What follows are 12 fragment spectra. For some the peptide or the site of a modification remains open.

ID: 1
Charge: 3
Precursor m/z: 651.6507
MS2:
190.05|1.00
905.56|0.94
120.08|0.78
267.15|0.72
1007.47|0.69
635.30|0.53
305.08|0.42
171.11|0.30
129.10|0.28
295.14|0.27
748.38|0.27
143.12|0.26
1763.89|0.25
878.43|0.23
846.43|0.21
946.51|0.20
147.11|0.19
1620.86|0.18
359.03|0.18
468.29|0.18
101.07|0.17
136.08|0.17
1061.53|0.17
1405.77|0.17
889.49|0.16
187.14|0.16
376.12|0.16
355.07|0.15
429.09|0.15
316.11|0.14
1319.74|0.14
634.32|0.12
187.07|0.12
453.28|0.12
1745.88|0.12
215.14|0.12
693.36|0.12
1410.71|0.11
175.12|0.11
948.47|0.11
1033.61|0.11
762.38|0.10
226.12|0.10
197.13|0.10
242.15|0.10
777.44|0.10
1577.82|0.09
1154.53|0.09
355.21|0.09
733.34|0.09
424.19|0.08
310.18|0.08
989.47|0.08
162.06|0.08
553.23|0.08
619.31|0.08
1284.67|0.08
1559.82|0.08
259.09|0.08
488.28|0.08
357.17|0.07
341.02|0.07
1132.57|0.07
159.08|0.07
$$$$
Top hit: (+42.01)-M(+15.99)DAEEGTQQPQLVLAHK (confident)
Calculated mass: 1951.9309 Da; Error: -0.3 ppm
Matched peaks:
y1 +K 147.11
y3 +AH 355.21
y4 +L 468.29
y8 905.56
y8^2 453.28
y9 +Q 1033.61
y12 +GTQ 1319.74
y14 +EE 1577.82
y16 +DA 1763.89
b1 +(+42.01)-M(+15.99) 190.05
b2 +D 305.08
b3 +A 376.12
y1-18 129.10
y14-18 1559.82
y16-18 1745.88
a1 162.06
DAE internal 316.11
imm Q 101.07

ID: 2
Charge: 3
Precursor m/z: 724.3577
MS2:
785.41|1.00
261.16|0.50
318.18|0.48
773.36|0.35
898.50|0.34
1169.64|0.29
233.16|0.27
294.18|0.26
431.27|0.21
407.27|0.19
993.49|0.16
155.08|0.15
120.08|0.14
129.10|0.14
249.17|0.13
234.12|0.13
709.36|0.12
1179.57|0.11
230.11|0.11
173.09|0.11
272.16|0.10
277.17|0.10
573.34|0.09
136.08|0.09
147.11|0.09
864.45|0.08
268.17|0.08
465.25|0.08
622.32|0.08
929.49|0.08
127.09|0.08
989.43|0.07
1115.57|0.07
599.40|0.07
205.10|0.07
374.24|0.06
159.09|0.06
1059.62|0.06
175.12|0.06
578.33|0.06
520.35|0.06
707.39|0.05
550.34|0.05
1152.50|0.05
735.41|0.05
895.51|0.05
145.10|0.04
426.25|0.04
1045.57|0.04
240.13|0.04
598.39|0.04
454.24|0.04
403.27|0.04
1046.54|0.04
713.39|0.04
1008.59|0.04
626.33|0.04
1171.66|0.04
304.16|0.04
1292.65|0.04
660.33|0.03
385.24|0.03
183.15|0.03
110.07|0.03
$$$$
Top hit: TAVLALGFVM(+15.99)YSEPEQM(+15.99)PR (fairly confident)
Calculated mass: 2170.0439 Da; Error: +3.4 ppm
Matched peaks:
y1 +R 175.12
y6 773.36
y8 +SE 989.43
y9 +Y 1152.50
b2 +TA 173.09
b3 +V 272.16
b4 +L 385.24
y6-64 709.36
b2-18 155.08
a2 145.10
imm F 120.08
imm Y 136.08

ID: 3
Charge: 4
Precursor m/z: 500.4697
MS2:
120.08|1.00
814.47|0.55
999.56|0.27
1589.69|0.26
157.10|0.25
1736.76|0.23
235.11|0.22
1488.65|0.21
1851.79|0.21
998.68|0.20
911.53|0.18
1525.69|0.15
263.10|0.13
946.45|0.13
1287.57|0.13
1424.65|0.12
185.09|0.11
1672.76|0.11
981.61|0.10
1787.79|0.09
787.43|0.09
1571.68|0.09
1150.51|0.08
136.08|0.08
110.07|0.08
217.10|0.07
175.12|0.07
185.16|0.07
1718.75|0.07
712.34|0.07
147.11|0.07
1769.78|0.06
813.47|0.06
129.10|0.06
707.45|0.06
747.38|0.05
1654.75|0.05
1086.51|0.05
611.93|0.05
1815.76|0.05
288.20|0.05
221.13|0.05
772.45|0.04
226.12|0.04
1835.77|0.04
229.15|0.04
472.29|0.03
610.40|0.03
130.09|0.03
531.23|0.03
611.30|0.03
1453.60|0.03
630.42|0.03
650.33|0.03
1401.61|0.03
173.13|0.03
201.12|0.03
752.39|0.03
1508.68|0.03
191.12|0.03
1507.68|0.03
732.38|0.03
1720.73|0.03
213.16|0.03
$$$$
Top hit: FDFTSNHGM(+15.99)PHTC(+57.02)IYR (confident)
Calculated mass: 1997.8513 Da; Error: -0.8 ppm
Matched peaks:
y1 +R 175.12
y4 +C(+57.02)IY 611.30
y5 +T 712.34
y7 +PH 946.45
y9 +GM(+15.99) 1150.51
y10 +H 1287.57
y11 +N 1401.61
y12 +S 1488.65
y13 +T 1589.69
y14 +F 1736.76
y15 +D 1851.79
b2 +FD 263.10
y9-64 1086.51
y12-64 1424.65
y13-64 1525.69
y13-18 1571.68
y14-64 1672.76
y14-18 1718.75
y15-64 1787.79
a2 235.11
imm H 110.07
imm F 120.08
imm Y 136.08

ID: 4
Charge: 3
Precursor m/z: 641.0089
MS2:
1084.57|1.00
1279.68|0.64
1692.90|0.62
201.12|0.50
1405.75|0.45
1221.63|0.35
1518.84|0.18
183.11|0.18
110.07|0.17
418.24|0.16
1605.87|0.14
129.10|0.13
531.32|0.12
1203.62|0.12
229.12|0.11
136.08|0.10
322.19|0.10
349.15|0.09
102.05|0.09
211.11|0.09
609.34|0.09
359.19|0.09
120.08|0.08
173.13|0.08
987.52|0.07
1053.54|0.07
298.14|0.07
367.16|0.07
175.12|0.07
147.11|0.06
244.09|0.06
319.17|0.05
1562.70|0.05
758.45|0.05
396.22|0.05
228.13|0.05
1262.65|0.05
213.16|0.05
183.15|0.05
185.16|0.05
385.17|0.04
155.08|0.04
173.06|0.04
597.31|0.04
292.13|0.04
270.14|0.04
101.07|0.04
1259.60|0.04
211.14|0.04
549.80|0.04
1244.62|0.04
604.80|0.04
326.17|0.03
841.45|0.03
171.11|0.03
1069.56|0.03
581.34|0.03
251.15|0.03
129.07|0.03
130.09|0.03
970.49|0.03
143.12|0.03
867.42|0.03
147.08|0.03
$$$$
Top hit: EVSSIAIHPGGDNLIVGSR (confident)
Calculated mass: 1920.0065 Da; Error: -0.8 ppm
Matched peaks:
y1 +R 175.12
y3 +GS 319.17
y4 +V 418.24
y5 +I 531.32
y7 +NL 758.45
y10 +GGD 987.52
y11 +P 1084.57
y12 +H 1221.63
y14 +AI 1405.75
y15 +I 1518.84
y16 +S 1605.87
y17 +S 1692.90
b2 +EV 229.12
y10-17 970.49
y12-18 1203.62
b2-18 211.11
b3-18 298.14
b4-18 385.17
b13-18 1259.60
a1 102.05
a2 201.12
PG internal 155.08
GD internal 173.06
IV-28 internal 185.16
IV internal 213.16
NL internal 228.13
IH internal 251.15
AIH internal 322.19
SSIA internal 359.19
imm H 110.07

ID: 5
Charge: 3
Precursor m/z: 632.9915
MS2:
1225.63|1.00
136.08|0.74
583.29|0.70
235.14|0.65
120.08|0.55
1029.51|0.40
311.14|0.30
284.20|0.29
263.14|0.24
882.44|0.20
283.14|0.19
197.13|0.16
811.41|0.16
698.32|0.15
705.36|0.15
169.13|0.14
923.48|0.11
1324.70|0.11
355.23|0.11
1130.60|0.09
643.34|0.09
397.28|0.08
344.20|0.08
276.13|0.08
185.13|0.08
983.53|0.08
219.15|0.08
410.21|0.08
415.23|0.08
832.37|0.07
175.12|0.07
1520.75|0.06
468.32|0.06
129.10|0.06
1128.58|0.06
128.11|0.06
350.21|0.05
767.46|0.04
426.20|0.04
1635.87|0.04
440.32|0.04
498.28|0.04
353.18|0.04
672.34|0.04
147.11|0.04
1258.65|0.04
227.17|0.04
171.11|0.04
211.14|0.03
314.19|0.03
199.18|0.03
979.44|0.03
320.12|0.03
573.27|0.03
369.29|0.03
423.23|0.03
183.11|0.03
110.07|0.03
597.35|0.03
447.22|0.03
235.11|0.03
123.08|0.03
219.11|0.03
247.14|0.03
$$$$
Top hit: YVYFVPVFALDPSSHR (confident)
Calculated mass: 1895.9570 Da; Error: -2.3 ppm
Matched peaks:
y1 +R 175.12
y5 583.29
y6 +D 698.32
y7 +L 811.41
y8 +A 882.44
y9 +F 1029.51
y10 +V 1128.58
y11 +P 1225.63
y12 +V 1324.70
b2 +YV 263.14
b3 +Y 426.20
b4 +F 573.27
b5 +V 672.34
y5-18^2 283.14
a2 235.14
VP-28 internal 169.13
AL internal 185.13
VP internal 197.13
FA internal 219.11
FV-28 internal 219.15
FV internal 247.14
YF internal 311.14
FVP internal 344.20
VYF internal 410.21
PVFA internal 415.23
FALD internal 447.22
PVFALD internal 643.34
imm H 110.07
imm F 120.08
imm Y 136.08

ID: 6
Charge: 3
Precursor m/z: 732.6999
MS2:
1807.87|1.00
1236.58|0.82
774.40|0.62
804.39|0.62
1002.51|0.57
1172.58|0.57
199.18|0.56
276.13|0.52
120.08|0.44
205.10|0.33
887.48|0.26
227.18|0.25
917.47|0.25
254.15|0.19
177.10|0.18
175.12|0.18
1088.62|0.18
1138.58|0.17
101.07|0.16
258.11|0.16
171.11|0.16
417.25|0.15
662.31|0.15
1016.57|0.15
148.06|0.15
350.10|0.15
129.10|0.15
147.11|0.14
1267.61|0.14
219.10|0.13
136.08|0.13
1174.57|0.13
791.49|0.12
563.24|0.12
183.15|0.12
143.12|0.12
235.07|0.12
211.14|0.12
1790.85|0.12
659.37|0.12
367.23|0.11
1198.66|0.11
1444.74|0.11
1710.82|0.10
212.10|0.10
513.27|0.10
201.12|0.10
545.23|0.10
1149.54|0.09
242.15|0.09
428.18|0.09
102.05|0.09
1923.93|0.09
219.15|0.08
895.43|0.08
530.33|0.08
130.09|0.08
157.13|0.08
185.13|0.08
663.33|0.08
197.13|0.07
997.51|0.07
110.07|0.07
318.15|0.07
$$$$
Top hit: GFAIPNSEIESTLEEFREK (fairly confident)
Calculated mass: 2195.0746 Da; Error: +1.5 ppm; Protein: DNA-directed RNA polymerase V subunit 5A-like isoform X1 (LOC104215507, A0A1U7VP06); Residues: 49-67
Matched peaks:
y1 +K 147.11
y9 1138.58
y10 +E 1267.61
y14 1710.82
y15 +P 1807.87
b2 +GF 205.10
b3 +A 276.13
y1-18 129.10
y1-17 130.09
y15-17 1790.85
y15-18^2 895.43
a2 177.10
PNSE internal 428.18
imm E 102.05
imm F 120.08

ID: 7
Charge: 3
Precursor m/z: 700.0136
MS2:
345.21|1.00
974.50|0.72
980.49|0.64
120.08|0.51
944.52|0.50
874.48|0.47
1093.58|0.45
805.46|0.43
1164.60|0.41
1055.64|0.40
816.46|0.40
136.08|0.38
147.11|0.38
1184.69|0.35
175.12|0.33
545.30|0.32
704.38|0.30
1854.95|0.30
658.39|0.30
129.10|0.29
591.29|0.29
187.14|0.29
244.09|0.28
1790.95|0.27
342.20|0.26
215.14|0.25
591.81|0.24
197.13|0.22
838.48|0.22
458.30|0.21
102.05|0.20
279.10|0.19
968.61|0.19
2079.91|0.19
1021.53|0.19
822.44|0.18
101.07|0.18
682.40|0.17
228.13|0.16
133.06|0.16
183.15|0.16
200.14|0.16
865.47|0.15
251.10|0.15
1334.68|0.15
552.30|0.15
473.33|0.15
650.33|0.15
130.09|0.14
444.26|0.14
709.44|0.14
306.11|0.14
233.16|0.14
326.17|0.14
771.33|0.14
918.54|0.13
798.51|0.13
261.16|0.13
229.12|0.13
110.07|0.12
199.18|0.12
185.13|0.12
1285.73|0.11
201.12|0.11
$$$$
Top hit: DQPPLM(+15.99)SGDGPIGLIM(+15.99)APTR (fairly confident)
Calculated mass: 2097.0235 Da; Error: -2.1 ppm
Matched peaks:
y1 +R 175.12
y4 +APT 444.26
y5 +M(+15.99) 591.29
y6 +I 704.38
y8 +GL 874.48
y18 1854.95
b2 +DQ 244.09
y18-64 1790.95
imm Q 101.07

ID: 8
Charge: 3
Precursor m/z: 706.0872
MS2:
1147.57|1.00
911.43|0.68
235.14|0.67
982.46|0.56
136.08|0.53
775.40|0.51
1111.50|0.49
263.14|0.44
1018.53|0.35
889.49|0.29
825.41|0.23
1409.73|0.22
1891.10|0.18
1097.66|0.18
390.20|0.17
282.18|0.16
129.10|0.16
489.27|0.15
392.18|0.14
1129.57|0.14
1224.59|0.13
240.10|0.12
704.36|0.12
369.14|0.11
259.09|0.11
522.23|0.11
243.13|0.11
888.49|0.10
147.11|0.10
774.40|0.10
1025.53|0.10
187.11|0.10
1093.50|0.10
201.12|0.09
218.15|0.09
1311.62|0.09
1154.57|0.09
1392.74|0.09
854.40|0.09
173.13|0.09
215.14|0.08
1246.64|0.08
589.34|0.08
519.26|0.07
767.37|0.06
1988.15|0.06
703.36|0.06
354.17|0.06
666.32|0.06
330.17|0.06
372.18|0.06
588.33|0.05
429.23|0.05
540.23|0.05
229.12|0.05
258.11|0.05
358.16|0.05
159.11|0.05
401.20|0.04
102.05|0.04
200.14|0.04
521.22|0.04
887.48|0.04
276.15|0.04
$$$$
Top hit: KPPVGQGLNKPAEVTLLNIK (tentative)
Matched peaks:
y1 +K 147.11
y10 1097.66
y18 1891.10
y19 +P 1988.15
y1-18 129.10
b6-18 589.34
imm E 102.05

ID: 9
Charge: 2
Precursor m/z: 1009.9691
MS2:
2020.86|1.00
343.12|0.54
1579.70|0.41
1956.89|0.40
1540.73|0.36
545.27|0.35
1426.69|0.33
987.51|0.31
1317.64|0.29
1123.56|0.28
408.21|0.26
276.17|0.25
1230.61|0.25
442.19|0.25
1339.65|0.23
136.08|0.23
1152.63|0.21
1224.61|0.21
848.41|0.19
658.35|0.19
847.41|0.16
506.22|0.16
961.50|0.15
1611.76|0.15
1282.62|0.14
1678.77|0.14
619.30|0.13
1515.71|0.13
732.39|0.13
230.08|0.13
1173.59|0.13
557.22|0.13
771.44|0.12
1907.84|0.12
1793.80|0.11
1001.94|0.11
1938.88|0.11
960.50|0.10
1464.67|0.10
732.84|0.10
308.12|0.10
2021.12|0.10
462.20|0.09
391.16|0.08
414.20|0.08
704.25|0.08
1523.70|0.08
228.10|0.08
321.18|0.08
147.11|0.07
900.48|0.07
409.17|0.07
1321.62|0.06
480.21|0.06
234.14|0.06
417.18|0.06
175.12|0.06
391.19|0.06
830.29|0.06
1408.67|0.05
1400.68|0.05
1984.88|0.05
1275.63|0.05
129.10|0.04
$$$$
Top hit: SGYTANSNTYIDLLDDTR (confident)
Calculated mass: 2017.9229 Da; Error: +0.4 ppm
Matched peaks:
y1 +R 175.12
y2 +T 276.17
y3 +D 391.19
y4 +D 506.22
y5 +L 619.30
y6 +L 732.39
y7 +D 847.41
y8 +I 960.50
y9 +Y 1123.56
y10 +T 1224.61
b3 +SGY 308.12
b4 +T 409.17
b5 +A 480.21
y11-17 1321.62
y12-17 1408.67
b4-18 391.16
b5-18 462.20
NSNT internal 417.18
imm Y 136.08

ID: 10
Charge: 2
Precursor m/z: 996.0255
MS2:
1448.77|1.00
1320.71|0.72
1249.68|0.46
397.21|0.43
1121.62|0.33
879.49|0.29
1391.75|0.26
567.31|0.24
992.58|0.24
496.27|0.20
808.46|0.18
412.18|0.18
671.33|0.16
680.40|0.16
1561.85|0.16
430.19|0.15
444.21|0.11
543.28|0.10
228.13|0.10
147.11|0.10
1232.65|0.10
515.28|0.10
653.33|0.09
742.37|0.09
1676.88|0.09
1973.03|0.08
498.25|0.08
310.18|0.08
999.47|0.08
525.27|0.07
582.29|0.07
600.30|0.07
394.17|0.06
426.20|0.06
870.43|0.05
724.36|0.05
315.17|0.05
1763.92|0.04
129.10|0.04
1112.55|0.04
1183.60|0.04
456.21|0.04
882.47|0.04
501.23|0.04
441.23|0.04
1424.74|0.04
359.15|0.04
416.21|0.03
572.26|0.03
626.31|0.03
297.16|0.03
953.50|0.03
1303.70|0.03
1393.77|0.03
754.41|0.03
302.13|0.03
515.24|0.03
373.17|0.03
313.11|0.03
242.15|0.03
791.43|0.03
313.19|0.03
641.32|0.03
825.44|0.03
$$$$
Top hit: AGVSDLGAAQELAQLAVSYK (confident)
Calculated mass: 1990.0371 Da; Error: -0.3 ppm
Matched peaks:
y1 +K 147.11
y2 +Y 310.18
y3 +S 397.21
y4 +V 496.27
y5 +A 567.31
y6 +L 680.40
y7 +Q 808.46
y8 +A 879.49
y9 +L 992.58
y10 +E 1121.62
y11 +Q 1249.68
y12 +A 1320.71
y13 +A 1391.75
y14 +G 1448.77
y15 +L 1561.85
y16 +D 1676.88
y17 +S 1763.92
y17^2 882.47
b3 +AGV 228.13
b4 +S 315.17
b5 +D 430.19
b6 +L 543.28
b7 +G 600.30
b8 +A 671.33
b9 +A 742.37
b10 +Q 870.43
b11 +E 999.47
b12 +L 1112.55
b13 +A 1183.60
b15 +QL 1424.74
y1-18 129.10
y7-17 791.43
y11-17 1232.65
y12-17 1303.70
b4-18 297.16
b5-18 412.18
b6-18 525.27
b7-18 582.29
b8-18 653.33
b9-18 724.36
a6 515.28
QL internal 242.15
VSD internal 302.13
LAQ internal 313.19
GVSD internal 359.15
SDLG internal 373.17

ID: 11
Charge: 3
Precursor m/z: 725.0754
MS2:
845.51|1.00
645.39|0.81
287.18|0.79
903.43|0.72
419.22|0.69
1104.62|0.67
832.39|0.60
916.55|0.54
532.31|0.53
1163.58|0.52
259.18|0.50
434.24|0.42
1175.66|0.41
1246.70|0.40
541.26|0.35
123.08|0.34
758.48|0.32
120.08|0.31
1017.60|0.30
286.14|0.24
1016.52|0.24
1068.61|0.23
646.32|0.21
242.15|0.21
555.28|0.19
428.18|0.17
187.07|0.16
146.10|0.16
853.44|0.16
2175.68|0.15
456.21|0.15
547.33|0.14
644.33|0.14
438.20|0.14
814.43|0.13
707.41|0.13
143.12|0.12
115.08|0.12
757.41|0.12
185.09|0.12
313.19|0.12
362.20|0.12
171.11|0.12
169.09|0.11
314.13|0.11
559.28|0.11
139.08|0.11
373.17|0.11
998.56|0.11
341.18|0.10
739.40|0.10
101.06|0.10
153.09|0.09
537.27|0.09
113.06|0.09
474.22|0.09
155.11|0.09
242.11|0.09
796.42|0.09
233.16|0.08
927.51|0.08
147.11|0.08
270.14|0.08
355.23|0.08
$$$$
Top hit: ADVSTVALGIAASTASIILGGGTK (confident)
Calculated mass: 2172.2002 Da; Error: +1.9 ppm
Matched peaks:
y1 +K 147.11
y4 +GGT 362.20
y5 +G 419.22
y6 +L 532.31
y7 +I 645.39
y8 +I 758.48
y9 +S 845.51
y10 +A 916.55
y11 +T 1017.60
y12 +S 1104.62
y13 +A 1175.66
y14 +A 1246.70
b2 +AD 187.07
b3 +V 286.14
b4 +S 373.17
b5 +T 474.22
b7 +VA 644.33
b8 +L 757.41
b9 +G 814.43
b10 +I 927.51
b11 +A 998.56
y3-18 287.18
b5-18 456.21
b6-18 555.28
b8-18 739.40
b9-18 796.42
VA-28 internal 143.12
VA internal 171.11
ALG internal 242.15
GIAA internal 313.19
ALGI internal 355.23

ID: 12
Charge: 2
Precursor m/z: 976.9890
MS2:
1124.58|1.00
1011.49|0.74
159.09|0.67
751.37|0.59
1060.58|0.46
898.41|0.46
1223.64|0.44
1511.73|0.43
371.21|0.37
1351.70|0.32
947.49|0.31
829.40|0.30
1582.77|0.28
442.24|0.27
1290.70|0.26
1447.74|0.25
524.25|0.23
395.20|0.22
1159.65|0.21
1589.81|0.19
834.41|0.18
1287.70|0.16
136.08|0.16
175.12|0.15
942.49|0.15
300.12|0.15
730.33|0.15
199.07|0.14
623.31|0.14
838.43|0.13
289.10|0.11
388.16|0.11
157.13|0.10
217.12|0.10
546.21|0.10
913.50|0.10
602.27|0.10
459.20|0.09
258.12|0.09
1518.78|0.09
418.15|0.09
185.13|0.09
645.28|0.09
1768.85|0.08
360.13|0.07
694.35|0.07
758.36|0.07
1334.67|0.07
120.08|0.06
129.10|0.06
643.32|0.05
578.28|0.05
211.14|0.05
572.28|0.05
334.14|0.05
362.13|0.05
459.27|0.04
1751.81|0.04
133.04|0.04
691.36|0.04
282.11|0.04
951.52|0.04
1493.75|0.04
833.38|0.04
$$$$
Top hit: HFPVAGC(+57.02)SAPLQLERDR (doubtful) or EAIGEPREELVAYSDFK (doubtful)
Matched peaks under the best match:
y1 +R 175.12
imm F 120.08
imm C(cam) 133.04

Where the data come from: Taxon: Nicotiana benthamiana. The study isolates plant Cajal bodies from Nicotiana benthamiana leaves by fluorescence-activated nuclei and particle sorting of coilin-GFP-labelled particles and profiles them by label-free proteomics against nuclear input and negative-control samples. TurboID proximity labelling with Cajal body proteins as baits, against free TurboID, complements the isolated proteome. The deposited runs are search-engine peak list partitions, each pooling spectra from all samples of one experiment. Formaldehyde-fixed leaves; FANS then FAPS of CoilinA-GFP particles, ultracentrifugation; or TurboID biotin labelling with streptavidin enrichment. SDS-PAGE in-gel digestion, C18 StageTips; nanoLC-MS/MS on Exploris 480 (top20 HCD) or Q Exactive HF (top7). Protease for the digest: trypsin. Fragments with a clear isotope pattern were recalculated as singly charged ions.